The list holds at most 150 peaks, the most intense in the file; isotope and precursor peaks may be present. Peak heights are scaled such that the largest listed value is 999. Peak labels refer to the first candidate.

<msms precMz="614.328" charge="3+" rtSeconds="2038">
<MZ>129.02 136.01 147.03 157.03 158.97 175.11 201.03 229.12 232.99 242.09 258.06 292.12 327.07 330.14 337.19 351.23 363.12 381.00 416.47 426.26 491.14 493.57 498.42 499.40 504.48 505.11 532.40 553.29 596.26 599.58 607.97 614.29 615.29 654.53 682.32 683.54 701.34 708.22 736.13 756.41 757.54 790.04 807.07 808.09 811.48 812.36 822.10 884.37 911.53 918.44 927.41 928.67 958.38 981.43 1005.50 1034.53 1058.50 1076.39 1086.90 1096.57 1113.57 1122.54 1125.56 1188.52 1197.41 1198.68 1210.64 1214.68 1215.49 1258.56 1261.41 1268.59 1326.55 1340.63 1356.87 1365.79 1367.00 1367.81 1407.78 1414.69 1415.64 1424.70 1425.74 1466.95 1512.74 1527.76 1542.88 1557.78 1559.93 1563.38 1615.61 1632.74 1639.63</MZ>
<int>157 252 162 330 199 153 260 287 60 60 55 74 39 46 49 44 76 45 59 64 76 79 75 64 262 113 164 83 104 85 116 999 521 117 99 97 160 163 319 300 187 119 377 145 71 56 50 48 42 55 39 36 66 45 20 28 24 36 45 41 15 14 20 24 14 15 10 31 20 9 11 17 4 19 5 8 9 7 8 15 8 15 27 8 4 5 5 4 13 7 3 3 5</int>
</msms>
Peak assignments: 147.03 [y1 +K], 363.12 [y3 +SE], 701.34 [y6 +PQL], 351.23 [y6++], 958.38 [y8 +EQ], 1214.68 [y10 +QK], 607.97 [y10++], 1414.69 [y12 +SL], 708.22 [y12++], 756.41 [y13++ +P], 807.07 [y14++ +T], 229.12 [b2 +VE], 330.14 [b3 +T], 1365.79 [b12], 129.02 [y1-H2O], 811.48 [y7-H2O], 1122.54 [b10-H2O], 201.03 [a2], 1215.49 [y10 isotope], 1415.64 [y12 isotope]
Best candidate: VETPSLQKEQPQLSEK - 99%
PTMs: none | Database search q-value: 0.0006 | Protein's organism: Mus musculus | Precursor neutral mass: 1839.962 Da | Residues the ladder does not order: V1-E2, S5-L6, Q7-K8, E9-Q10, P11-Q12, S14-E15

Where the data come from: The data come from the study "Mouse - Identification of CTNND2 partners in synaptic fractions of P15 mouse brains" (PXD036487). Material from Mus musculus was analysed. Conditions of this sample: strain: Swiss; material: brain synaptic membrane fraction; time: postnatal day 15. Proteins were proteolysed with trypsin. Mass spectrometer Orbitrap Fusion, fragmentation HCD. Expect fragment mass errors of up to 0.5 m/z.